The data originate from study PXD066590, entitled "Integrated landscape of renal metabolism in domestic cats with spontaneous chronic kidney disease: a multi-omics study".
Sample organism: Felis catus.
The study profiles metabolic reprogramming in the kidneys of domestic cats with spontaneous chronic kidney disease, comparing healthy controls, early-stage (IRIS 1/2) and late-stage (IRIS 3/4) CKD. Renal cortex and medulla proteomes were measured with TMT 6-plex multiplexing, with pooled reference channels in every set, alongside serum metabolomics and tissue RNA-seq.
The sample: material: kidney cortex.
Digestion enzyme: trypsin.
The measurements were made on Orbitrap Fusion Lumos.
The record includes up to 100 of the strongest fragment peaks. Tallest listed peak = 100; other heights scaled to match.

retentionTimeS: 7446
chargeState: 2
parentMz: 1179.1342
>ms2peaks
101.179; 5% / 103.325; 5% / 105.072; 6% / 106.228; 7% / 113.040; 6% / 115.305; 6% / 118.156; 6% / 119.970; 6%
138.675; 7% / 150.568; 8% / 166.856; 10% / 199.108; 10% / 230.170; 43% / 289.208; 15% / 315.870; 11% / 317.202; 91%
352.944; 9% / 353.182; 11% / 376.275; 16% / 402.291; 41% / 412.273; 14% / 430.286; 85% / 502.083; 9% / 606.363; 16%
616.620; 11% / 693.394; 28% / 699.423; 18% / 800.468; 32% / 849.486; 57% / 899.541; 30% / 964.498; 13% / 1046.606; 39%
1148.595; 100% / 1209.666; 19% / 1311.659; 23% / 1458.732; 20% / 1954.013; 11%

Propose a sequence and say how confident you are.
(tmt)-SIPTATVFYPSDGVSTEK(tmt) (0.99)

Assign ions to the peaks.
376.275 (y1 +K(tmt)), 606.363 (y3 +TE), 693.394 (y4 +S), 849.486 (y6 +GV), 1148.595 (y9 +PSD), 1311.659 (y10 +Y), 1458.732 (y11 +F), 317.202 (b1 +(tmt)-S), 430.286 (b2 +I), 699.423 (b5 +PTA), 800.468 (b6 +T), 899.541 (b7 +V), 1046.606 (b8 +F), 1209.666 (b9 +Y), 412.273 (b2-H2O), 289.208 (a1), 402.291 (a2), 199.108 (internal PT), 230.170 (whole tag)

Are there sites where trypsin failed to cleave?
Count: 0.

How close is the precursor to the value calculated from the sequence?
Against the calculated m/z of 1179.1357, the error is -1.2 ppm.